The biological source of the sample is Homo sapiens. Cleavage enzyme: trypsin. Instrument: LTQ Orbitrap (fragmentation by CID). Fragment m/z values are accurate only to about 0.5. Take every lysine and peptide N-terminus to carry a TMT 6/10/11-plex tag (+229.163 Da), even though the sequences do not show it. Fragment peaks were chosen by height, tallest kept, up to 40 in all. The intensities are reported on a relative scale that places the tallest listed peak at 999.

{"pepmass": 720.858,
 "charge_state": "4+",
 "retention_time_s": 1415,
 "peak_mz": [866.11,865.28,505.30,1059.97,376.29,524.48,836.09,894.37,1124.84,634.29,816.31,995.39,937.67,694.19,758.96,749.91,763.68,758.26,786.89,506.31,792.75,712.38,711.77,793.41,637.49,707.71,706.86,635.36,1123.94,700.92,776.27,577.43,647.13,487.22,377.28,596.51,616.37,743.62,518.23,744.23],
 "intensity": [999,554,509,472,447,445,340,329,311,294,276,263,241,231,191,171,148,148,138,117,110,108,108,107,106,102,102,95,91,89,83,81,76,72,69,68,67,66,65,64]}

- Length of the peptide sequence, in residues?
  Its length is 19 residues.

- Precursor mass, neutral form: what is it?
  M = (m/z − 1.00728) × 4 = 2879.403 Da.

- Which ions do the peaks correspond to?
  376.29,y1
377.28,y1 iso1
487.22,y2-H2O
505.30,y2
506.31,y2 iso1
524.48,b5²⁺
616.37,y3-H2O
634.29,y3
635.36,y3 iso1
637.49,b7²⁺
694.19,b8²⁺
758.26,b9²⁺
816.31,b10²⁺
865.28,b11²⁺
894.37,b12²⁺
937.67,b13²⁺
995.39,b14²⁺
1059.97,b15²⁺
1123.94,b16²⁺

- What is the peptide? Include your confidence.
  ESEDKPEIEDVGSDEEEEK 0.99

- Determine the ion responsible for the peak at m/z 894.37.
  The signal at m/z 894.37 corresponds to b12²⁺, namely the first 12 residues (ESEDKPEIEDVG), charge 2+.